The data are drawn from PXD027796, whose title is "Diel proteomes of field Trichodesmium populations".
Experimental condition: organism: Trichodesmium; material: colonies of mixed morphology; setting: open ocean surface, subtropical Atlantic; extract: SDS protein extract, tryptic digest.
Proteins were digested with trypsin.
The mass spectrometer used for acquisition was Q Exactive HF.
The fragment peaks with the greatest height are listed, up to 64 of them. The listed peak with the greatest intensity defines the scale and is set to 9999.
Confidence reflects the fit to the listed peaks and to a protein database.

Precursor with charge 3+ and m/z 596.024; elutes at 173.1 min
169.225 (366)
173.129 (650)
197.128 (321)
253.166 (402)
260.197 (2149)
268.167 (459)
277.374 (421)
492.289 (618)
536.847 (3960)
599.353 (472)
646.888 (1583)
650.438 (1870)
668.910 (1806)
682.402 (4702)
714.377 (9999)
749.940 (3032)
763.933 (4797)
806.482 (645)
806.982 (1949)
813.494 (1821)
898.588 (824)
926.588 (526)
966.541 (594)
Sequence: SLRLEDLRIPVAYLK
Probability: 90%
Runners-up: none
Modified residues: none; Chemical formula: C82H140N22O22; Calculated mass: 1785.0513 Da; Matched intensity: 69%; Stretches of unproven order: S1-E5, L7-R8, I9-V11, L14-K15
Assigned peaks: a2 = 173.13, int. PV = 197.13, y2 = 260.20, int. PVA = 268.17, b8++ = 492.29, y9++ = 536.85, b5 = 599.35, b11++ = 646.89, b12++ = 682.40, b6 = 714.38, b13++ = 763.93, b8-NH3 = 966.54